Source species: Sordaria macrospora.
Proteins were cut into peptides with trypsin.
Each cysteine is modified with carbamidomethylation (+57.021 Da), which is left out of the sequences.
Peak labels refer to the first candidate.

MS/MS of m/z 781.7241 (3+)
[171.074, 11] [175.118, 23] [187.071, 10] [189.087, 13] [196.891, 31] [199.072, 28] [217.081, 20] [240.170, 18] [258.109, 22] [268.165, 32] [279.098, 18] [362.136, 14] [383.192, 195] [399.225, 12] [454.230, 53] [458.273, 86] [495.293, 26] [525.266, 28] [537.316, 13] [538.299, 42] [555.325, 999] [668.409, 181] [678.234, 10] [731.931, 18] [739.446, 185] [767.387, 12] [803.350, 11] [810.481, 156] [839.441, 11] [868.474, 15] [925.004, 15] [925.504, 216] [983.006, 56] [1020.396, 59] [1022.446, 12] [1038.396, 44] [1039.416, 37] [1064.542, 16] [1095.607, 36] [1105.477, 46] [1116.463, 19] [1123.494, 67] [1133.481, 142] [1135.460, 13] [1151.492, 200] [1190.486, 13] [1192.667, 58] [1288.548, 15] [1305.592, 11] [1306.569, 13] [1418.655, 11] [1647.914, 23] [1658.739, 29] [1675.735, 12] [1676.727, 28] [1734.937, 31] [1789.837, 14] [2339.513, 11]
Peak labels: 175.118: y1, 458.273: y4, 555.325: y5, 668.409: y6, 739.446: y7, 810.481: y8, 925.504: y9, 1095.607: y11, 1192.667: y12, 1647.914: y16, 1734.937: y17, 925.004: y18^2, 217.081: b2, 1038.396: b9, 1151.492: b10, 1418.655: b13, 1675.735: b16, 537.316: y5-H2O, 538.299: y5-NH3, 199.072: b2-H2O, 362.136: b3-H2O, 678.234: b6-H2O, 1020.396: b9-H2O, 1133.481: b10-H2O, 1288.548: b12-NH3, 1658.739: b16-NH3, 189.087: a2, 1123.494: a10, 187.071: internal AD, 258.109: internal DAA, 268.165: internal IPG, 279.098: internal YD, 383.192: internal PGLD, 454.230: internal PGLDA, 525.266: internal PGLDAA
Proposed sequence: ESYDNSADRIPGLDAALPPVSR (prob. 0.99)
Modifications: none
Chemical formula: C100H159N29O36
Intensity explained: 87%
Bonds covered: 14 of 21
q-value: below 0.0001
Source protein: Uncharacterized protein (SMACR_06292, A0A8S8ZWH9)
Organism: Sordaria macrospora
Observed mass: 2342.150 Da